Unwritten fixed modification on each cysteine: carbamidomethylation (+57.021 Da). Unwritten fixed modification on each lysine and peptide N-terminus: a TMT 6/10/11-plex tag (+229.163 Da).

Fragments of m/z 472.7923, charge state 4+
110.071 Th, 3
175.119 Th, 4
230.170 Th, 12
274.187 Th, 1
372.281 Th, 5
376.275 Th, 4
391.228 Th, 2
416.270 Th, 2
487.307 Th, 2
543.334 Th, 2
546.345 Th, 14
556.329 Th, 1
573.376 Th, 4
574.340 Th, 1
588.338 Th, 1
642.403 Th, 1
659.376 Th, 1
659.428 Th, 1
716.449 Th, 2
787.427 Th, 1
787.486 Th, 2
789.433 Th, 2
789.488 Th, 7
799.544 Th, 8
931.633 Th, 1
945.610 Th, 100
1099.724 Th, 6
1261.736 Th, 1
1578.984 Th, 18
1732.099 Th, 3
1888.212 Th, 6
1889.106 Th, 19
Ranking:
1. SVASSQPAKPTK [0.90]
Modified residues: only the fixed ones; Theoretical neutral mass: 1887.1398 Da; Cleavages seen: 6 of 11; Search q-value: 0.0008; Protein: Tight junction protein 1 (TJP1, Q07157); Order not fixed by the main ion series: S1-V2, S5-Q6, P7-A8, K9-T11
What each peak is:
y1 376.28
y4 931.63
y6 1099.72
b2 416.27
b3 487.31
b4 574.34
b6 789.43
b4-H2O 556.33
a4 546.35
intact tag 230.17

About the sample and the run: The material is from Homo sapiens. Sample conditions: material: esophageal biopsy; multiplexed: Barrett's esophagus, paired adjacent normal and non-Barrett's control biopsies. Proteolysis was carried out with trypsin. Tandem mass spectra were obtained on Q Exactive HF-X. Fragment peaks have been charge-reduced to 1+ wherever their charge could be determined.